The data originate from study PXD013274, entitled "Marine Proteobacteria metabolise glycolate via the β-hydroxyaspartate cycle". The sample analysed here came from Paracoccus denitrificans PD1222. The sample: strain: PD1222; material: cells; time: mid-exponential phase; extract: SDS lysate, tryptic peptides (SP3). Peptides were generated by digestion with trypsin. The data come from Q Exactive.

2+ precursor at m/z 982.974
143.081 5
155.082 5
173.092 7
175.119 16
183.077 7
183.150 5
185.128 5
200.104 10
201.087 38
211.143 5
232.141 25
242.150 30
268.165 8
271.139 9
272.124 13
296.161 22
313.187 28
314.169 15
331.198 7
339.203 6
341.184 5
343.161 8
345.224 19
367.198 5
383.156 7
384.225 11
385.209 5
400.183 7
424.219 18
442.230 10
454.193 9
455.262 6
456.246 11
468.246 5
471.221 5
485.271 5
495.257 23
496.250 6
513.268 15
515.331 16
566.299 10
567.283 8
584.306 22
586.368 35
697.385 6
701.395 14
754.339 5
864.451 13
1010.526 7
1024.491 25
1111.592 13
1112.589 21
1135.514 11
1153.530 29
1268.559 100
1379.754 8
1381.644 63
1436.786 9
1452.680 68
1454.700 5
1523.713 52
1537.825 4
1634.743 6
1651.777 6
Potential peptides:
* EALQAAIDEC(cam)YDAGLLGR: secure
Modifications: carbamidomethylation on C10
Formula: C83H133N23O30S
Observed mass: 1963.933 Da
Order not shown by the fragments: E1-A2, G14-L15
Fragment matches: 143.081 = internal AA, 173.092 = a2, 175.119 = y1, 183.077 = b2-H2O, 185.128 = internal AL, 200.104 = internal QA, 201.087 = b2, 232.141 = y2, 242.150 = internal LQ, 271.139 = internal QAA, 296.161 = b3-H2O, 313.187 = internal ALQ, 314.169 = b3, 345.224 = y3, 384.225 = internal ALQA, 424.219 = b4-H2O, 442.230 = b4, 485.271 = a5, 495.257 = b5-H2O, 513.268 = b5, 515.331 = y5, 566.299 = b6-H2O, 567.283 = b6-NH3, 584.306 = b6, 586.368 = y6, 697.385 = b7, 701.395 = y7, 864.451 = y8, 1024.491 = y9, 1135.514 = y10-H2O, 1153.530 = y10, 1268.559 = y11, 1381.644 = y12, 1452.680 = y13, 1523.713 = y14, 1634.743 = y15-NH3, 1651.777 = y15